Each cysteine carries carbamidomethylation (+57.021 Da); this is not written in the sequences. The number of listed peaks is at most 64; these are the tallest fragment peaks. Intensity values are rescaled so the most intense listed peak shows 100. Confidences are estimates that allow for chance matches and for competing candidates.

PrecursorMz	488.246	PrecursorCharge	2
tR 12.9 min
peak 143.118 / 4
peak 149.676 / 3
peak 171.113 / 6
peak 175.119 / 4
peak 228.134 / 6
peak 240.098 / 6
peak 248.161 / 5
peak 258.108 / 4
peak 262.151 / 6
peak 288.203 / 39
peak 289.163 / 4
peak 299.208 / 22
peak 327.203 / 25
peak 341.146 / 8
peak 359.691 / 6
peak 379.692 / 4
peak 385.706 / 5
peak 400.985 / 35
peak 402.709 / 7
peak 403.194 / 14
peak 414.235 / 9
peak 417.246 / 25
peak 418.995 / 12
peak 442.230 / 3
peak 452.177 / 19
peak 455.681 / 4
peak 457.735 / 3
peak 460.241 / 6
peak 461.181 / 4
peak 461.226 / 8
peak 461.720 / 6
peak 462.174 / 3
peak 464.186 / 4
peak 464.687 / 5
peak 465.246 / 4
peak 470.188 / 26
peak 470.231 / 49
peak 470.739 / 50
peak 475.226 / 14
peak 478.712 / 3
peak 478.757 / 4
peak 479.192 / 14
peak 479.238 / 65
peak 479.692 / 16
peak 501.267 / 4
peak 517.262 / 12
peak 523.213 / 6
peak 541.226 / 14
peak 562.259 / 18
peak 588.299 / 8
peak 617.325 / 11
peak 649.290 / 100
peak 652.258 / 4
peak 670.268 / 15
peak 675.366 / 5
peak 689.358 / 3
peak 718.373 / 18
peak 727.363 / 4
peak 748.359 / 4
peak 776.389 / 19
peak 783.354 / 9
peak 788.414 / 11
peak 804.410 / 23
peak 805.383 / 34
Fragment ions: 175.12 is y1 +R, 289.16 is y2 +N, 475.23 is y4 +GE, 562.26 is y5 +S, 649.29 is y6 +S, 748.36 is y7 +V, 805.38 is y8 +G, 403.19 is y8++, 171.11 is b2 +GI, 228.13 is b3 +G, 327.20 is b4 +V, 414.24 is b5 +S, 501.27 is b6 +S, 143.12 is a2, 299.21 is a4, 479.24 is parent-H2O++
Putative IDs: {"GIGVSSGENR": "99%"}
Theoretical neutral mass: 974.4781 Da
Bonds covered: 7 of 9
Observed mass: 974.477 Da
Termini: one end was not made by the enzyme

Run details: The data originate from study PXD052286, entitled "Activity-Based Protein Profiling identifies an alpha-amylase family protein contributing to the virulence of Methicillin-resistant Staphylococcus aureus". The sample derives from Staphylococcus aureus. Protein cleavage by trypsin. Spectra were acquired by CID fragmentation; the instrument was LTQ Orbitrap.